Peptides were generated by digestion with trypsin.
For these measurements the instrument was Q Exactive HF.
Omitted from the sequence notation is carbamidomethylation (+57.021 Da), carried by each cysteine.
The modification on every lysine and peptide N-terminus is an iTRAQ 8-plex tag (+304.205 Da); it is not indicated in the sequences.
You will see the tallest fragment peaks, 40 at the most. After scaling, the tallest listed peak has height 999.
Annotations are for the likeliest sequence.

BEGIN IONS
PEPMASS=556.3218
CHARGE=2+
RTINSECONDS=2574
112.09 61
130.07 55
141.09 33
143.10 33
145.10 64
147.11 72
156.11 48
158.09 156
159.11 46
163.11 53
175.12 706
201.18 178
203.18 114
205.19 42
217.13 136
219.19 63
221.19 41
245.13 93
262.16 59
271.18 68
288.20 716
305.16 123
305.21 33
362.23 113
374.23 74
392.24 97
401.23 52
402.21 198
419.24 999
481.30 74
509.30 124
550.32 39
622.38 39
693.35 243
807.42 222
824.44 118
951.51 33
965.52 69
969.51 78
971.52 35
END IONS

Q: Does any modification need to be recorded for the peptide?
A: No modification to report.

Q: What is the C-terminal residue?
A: Arginine (R).

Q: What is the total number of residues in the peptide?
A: It has 7 residues.

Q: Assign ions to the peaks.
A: 112.09 [imm. R-NH3], 158.09 [y1-NH3], 175.12 [y1], 271.18 [y2-NH3], 288.20 [y2], 305.21 [whole tag], 362.23 [b1], 481.30 [a2], 509.30 [b2], 622.38 [b3], 824.44 [b5]

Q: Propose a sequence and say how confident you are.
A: {"GFLSDLR": "98%"}

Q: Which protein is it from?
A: NIF3-like protein 1 (NIF3L1, A0A8C2NPC0), residues 345 to 351.